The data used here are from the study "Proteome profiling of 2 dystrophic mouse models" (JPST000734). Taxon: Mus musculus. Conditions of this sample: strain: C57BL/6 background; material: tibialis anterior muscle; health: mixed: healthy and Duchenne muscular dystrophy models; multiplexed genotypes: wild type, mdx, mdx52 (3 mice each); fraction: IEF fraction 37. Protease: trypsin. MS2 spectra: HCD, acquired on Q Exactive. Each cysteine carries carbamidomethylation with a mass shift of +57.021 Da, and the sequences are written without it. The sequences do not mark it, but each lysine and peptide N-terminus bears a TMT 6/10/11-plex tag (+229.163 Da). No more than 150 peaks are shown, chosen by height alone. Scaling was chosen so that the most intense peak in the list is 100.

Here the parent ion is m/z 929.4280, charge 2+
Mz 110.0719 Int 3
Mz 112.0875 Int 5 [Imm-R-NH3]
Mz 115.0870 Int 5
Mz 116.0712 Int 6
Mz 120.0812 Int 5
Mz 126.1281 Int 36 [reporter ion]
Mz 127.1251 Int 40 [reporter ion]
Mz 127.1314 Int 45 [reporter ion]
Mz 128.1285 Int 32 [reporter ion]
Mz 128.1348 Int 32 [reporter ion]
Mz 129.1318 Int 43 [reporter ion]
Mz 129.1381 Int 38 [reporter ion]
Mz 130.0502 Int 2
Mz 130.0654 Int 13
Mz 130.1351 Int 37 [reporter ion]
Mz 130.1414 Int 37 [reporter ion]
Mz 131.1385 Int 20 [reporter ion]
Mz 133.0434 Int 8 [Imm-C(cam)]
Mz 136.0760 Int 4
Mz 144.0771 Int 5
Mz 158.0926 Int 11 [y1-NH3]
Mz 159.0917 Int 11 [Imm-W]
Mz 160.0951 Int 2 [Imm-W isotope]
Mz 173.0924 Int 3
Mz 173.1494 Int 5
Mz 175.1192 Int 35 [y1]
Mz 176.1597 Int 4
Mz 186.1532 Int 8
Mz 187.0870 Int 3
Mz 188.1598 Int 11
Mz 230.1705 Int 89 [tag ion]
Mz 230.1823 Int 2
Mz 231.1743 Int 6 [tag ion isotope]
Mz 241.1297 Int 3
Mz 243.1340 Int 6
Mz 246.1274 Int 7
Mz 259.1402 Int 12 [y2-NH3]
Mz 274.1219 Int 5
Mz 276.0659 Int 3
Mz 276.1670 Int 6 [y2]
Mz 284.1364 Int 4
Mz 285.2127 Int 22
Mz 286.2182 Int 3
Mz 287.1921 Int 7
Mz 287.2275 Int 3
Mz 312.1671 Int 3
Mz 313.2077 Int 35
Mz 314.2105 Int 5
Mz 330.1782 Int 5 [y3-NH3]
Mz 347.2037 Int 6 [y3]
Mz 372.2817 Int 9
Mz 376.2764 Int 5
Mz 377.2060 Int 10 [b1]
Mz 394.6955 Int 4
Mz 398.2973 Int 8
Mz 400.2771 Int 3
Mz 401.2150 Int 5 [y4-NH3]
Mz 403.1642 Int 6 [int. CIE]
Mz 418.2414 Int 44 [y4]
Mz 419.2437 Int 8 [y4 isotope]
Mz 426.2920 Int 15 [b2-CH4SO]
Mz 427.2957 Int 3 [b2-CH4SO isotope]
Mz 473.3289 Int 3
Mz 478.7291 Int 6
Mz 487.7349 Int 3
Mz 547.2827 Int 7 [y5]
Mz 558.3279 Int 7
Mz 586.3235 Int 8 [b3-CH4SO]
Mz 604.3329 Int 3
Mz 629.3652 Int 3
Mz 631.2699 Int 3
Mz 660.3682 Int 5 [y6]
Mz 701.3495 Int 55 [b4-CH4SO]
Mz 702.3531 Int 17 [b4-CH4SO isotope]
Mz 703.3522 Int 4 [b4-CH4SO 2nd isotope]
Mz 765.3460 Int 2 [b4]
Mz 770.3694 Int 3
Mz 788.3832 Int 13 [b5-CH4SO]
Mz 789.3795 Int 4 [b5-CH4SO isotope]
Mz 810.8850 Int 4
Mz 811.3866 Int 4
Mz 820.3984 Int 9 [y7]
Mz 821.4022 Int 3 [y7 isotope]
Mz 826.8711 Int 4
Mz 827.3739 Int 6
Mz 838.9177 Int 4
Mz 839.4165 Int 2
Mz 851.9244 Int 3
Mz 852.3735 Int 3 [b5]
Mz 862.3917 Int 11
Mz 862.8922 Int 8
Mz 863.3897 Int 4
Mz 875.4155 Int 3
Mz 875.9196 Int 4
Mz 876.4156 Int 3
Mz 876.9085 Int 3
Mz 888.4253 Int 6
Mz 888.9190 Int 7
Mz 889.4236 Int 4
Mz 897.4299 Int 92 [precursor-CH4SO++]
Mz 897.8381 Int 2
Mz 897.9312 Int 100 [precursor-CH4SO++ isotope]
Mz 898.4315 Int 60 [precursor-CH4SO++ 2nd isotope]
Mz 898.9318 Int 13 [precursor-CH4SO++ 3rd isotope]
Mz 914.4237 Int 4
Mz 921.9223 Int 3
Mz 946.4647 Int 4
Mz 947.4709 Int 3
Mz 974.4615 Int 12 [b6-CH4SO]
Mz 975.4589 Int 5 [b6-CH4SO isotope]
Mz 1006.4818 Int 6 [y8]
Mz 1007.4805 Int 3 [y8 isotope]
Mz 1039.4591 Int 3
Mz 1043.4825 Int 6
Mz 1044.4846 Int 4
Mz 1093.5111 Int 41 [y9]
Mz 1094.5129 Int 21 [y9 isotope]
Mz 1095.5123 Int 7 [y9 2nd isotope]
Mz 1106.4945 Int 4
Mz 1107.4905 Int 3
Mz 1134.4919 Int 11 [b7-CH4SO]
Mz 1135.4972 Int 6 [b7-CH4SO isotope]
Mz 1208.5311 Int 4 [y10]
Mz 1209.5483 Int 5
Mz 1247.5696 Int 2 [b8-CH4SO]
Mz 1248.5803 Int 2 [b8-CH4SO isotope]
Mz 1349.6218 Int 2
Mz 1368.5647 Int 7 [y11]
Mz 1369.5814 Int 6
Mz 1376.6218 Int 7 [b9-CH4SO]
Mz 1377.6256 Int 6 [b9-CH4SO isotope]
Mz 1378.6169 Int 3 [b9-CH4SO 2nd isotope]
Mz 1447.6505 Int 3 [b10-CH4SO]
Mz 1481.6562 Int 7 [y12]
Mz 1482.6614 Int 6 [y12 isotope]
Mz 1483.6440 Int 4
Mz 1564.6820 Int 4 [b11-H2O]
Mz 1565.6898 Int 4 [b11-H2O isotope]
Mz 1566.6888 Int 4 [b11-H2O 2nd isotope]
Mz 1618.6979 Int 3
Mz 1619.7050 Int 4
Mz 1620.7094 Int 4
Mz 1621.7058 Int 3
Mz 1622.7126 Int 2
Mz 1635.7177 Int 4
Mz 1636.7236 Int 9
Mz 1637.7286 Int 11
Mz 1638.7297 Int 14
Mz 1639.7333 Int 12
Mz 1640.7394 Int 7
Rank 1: M[Oxidation]LCDSWCIEAATR, 0.99
Mods: oxidation on M1
Molecular formula: C74[13C]4H125N20[15N]O25S3
Monoisotopic mass: 1856.8422 Da
Mass error: -0.4 ppm
Explained intensity: 73%
Bond coverage: 12 of 12
Organism: Mus musculus